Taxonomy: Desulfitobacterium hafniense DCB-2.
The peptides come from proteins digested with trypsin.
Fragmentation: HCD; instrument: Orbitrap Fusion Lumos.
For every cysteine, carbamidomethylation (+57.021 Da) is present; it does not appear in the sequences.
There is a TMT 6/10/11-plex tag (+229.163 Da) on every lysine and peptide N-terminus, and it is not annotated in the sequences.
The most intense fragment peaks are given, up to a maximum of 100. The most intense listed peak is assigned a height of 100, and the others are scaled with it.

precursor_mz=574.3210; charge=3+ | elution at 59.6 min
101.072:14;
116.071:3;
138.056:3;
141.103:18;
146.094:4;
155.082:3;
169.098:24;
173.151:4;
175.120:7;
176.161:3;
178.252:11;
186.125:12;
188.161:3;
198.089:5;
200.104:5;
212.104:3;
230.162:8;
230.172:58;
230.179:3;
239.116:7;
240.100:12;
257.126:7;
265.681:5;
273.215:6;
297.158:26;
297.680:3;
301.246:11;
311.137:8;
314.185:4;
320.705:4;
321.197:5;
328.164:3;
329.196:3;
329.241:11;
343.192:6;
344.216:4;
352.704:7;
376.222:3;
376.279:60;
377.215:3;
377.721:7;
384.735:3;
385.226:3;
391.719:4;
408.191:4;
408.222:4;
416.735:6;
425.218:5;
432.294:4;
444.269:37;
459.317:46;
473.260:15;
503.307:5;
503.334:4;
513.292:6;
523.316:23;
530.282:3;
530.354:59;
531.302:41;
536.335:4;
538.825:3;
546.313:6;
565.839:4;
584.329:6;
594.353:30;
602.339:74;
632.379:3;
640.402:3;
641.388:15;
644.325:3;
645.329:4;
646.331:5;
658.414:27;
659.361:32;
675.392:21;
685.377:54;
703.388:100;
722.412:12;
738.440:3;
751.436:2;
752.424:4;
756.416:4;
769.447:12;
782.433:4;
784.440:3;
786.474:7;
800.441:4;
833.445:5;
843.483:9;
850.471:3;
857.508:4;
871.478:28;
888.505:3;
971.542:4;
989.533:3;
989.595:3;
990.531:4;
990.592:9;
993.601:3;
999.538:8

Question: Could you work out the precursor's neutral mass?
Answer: Using (m/z − 1.00728) × 3, the mass is 1719.941 Da.

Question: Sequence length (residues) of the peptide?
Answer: 12 residues long.

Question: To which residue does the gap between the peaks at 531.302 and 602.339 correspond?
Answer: Observed 71.037, residue mass 71.037, matched to alanine (A).

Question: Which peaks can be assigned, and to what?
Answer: 376.279 -> y1, 523.316 -> y2, 594.353 -> y3, 297.680 -> y3^2+, 722.412 -> y4, 850.471 -> y5, 329.241 -> b1, 444.269 -> b2, 531.302 -> b3, 602.339 -> b4, 703.388 -> b5, 800.441 -> b6, 871.478 -> b7, 999.538 -> b8, 459.317 -> y2-CH4SO, 530.354 -> y3-CH4SO, 265.681 -> y3-CH4SO^2+, 658.414 -> y4-CH4SO, 786.474 -> y5-CH4SO, 833.445 -> y5-NH3, 857.508 -> y6-CH4SO, 513.292 -> b3-H2O, 584.329 -> b4-H2O, 685.377 -> b5-H2O, 782.433 -> b6-H2O, 301.246 -> a1, 503.307 -> a3, 675.392 -> a5, 843.483 -> a7, 971.542 -> a8, 141.103 -> int PA-CO, 169.098 -> int PA, 200.104 -> int AQ, 257.126 -> int QQ, 297.158 -> int PAQ, 328.164 -> int AQQ, 425.218 -> int PAQQ, 101.072 -> Q immonium, 230.172 -> cleaved tag

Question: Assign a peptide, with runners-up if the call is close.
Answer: VDSATPAQQAM(ox)K
Estimated probability: 0.99
Also possible: -

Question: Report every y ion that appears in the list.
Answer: y1, y2, y3, y4 and y5.

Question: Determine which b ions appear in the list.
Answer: b1, b2, b3, b4, b5, b6, b7 and b8.

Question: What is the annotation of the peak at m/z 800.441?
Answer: The ion b6 accounts for m/z 800.441: the first 6 residues (VDSATP), charge 1+.